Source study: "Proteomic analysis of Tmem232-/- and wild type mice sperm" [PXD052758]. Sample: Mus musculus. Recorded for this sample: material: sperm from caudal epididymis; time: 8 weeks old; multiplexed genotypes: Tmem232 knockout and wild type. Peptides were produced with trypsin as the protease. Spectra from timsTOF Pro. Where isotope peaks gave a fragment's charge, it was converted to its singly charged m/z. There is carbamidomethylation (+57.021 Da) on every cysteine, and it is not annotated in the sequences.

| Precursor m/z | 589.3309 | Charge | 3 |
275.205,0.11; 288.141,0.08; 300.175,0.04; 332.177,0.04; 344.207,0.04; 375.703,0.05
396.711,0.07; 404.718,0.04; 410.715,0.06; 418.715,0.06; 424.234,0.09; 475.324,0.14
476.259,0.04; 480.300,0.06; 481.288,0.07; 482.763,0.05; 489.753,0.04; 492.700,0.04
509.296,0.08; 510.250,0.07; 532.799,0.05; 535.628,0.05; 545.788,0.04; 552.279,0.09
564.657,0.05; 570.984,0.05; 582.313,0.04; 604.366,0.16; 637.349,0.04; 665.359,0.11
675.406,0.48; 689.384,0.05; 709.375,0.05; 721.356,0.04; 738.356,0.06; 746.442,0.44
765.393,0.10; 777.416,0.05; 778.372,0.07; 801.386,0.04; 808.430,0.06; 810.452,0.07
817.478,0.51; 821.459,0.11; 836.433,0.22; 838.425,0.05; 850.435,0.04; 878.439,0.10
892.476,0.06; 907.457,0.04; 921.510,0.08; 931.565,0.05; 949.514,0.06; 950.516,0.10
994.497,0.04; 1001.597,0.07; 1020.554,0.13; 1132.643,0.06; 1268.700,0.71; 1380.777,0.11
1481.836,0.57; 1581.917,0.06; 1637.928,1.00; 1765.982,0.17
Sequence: GAGVTLHEALAAAESLKK - 0.99
Formula: C77H132N22O25 | Precursor mass error: -1.4 ppm | Intensity explained: 58% | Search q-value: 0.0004 | From protein: Transketolase (Tkt, P40142) | Species: Mus musculus | Measured neutral mass: 1764.971 Da | Order not fixed by the main ion series: G1-A2, G3-V4, L6-E8, S15-L16
Fragment ions: 275.205 -> y_2, 418.715 -> b_9 2+, 475.324 -> y_4, 604.366 -> y_5, 675.406 -> y_6, 746.442 -> y_7, 765.393 -> b_8, 808.430 -> a_9, 810.452 -> b_17 2+, 817.478 -> y_8, 836.433 -> b_9, 949.514 -> b_10, 1001.597 -> y_10, 1020.554 -> b_11, 1380.777 -> y_13, 1481.836 -> y_14, 1637.928 -> y_16, 1765.982 -> precursor